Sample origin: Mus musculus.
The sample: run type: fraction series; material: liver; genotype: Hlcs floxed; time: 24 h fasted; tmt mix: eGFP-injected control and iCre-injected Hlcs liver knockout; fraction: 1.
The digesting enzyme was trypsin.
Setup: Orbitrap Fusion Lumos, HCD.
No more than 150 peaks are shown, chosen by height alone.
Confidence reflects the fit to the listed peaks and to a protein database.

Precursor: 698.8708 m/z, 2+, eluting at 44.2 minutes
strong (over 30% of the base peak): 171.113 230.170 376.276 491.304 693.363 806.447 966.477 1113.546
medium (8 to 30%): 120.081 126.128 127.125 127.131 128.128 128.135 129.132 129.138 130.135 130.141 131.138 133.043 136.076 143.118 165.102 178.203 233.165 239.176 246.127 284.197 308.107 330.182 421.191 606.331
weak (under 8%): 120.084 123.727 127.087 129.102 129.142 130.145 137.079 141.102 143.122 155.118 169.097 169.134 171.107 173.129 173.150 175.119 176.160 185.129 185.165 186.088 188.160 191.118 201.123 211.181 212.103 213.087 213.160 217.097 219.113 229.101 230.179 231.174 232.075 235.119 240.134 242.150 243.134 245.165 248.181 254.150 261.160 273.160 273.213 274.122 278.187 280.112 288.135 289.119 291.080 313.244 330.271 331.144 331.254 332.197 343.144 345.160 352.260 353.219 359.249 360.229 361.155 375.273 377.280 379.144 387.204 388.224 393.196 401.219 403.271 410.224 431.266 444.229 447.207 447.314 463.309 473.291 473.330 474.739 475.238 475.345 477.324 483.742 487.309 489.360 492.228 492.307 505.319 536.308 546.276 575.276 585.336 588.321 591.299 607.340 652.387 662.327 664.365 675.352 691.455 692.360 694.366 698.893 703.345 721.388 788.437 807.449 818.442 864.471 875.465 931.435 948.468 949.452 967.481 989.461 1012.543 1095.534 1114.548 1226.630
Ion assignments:
376.276	y1 +K[TMT6plex]
491.304	y2 +D
606.331	y3 +D
693.363	y4 +S
806.447	y5 +L
966.477	y6 +C[Carbamidomethyl]
483.742	y6^2
1113.546	y7 +F
1226.630	y8 +L
171.113	b2 +AV
284.197	b3 +L
431.266	b4 +F
591.299	b5 +C[Carbamidomethyl]
359.249	y1-17
473.291	y2-18
588.321	y3-18
675.352	y4-18
788.437	y5-18
948.468	y6-18
949.452	y6-17
474.739	y6-18^2
1095.534	y7-18
143.118	a2
403.271	a4
173.129	internal-LS-28
185.165	internal-VL-28
201.123	internal-LS
213.160	internal-VL
233.165	internal-LF-28
246.127	internal-C[Carbamidomethyl]L-28
261.160	internal-LF
274.122	internal-C[Carbamidomethyl]L
280.112	internal-FC[Carbamidomethyl]-28
308.107	internal-FC[Carbamidomethyl]
343.144	internal-C[Carbamidomethyl]LS-18
360.229	internal-VLF
361.155	internal-C[Carbamidomethyl]LS
421.191	internal-LFC[Carbamidomethyl]
120.081	immonium F
133.043	immonium C(cam)
230.170	tag ion
126.128	reporter ion
127.125	reporter ion
127.131	reporter ion
128.128	reporter ion
128.135	reporter ion
129.132	reporter ion
129.138	reporter ion
129.142	reporter ion
130.135	reporter ion
130.141	reporter ion
130.145	reporter ion
131.138	reporter ion
231.174	tag ion isotope
377.280	y1 isotope
475.238	y6-18^2 isotope
492.307	y2 isotope
694.366	y4 isotope
807.449	y5 isotope
967.481	y6 isotope
1114.548	y7 isotope
Peptide: AVLFC[Carbamidomethyl]LSDDK[TMT6plex]
Confidence: very strong
Formula: C59[13C]4H102N13[15N]O19S; Theoretical neutral mass: 1395.7271 Da; Precursor error: -0.0 ppm; Bonds covered: 8 of 9; Protein match: Cofilin-2 (Cfl2, P45591); Residues: 35-44; Taxon: Mus musculus; Order not shown by the fragments: A1-V2